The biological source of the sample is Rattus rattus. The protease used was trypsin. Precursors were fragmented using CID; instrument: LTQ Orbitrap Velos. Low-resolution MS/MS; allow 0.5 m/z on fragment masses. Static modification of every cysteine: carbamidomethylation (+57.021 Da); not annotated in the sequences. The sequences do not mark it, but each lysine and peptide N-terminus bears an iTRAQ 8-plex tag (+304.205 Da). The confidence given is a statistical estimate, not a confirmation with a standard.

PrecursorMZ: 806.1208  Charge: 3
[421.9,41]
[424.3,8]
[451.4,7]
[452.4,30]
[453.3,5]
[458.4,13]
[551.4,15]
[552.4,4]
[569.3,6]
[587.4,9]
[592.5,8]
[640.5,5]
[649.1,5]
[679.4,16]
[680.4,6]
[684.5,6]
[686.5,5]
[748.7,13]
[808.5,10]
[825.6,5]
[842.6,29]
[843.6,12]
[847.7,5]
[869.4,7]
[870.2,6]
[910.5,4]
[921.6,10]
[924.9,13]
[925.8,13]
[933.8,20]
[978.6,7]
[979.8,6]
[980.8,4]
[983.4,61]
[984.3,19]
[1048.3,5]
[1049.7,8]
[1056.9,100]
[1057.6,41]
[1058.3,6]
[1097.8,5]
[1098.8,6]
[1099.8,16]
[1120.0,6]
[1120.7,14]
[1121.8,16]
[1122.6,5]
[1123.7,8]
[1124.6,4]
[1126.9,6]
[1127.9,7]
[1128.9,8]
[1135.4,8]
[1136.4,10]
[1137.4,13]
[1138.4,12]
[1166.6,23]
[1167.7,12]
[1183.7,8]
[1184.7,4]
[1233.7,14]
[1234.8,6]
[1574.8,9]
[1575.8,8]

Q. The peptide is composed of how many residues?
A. Number of residues: 19.

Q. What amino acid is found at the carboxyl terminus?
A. Residue: arginine (R).

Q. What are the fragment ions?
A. 421.9 -> y7(2+) | 424.3 -> a1 | 452.4 -> b1 | 453.3 -> b1 M+1 | 458.4 -> y4 | 551.4 -> b2 | 552.4 -> b2 M+1 | 569.3 -> y5-H2O | 587.4 -> y5 | 592.5 -> y10(2+) | 649.1 -> y11(2+) | 679.4 -> b3 | 680.4 -> b3 M+1 | 684.5 -> y12(2+) | 748.7 -> y14(2+) | 808.5 -> b4 | 842.6 -> y7 | 843.6 -> y7 M+1 | 869.4 -> y16(2+) | 921.6 -> b5 | 933.8 -> y17(2+) | 978.6 -> b6 | 983.4 -> y18(2+) | 1049.7 -> b7 | 1120.7 -> b8 | 1121.8 -> b18(2+) | 1183.7 -> y10 | 1184.7 -> y10 M+1 | 1233.7 -> b9 | 1234.8 -> b9 M+1 | 1574.8 -> b12 | 1575.8 -> b12 M+1

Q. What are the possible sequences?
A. FVQELGAALPEDVRELAVR
Estimated probability: 99%
Also possible: n/a

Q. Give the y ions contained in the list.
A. y4, y5, y7, y10, y11, y12, y14, y16, y17 and y18.

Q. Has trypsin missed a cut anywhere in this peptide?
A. Yes, 1; the enzyme did not cut after R14.

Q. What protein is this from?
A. Similar to DC8/DC31 protein (Predicted), isoform CRA_b (Nsl1, A6JGY4, Rattus norvegicus), residues 56 to 74 (other genes whose proteins hold it: 1).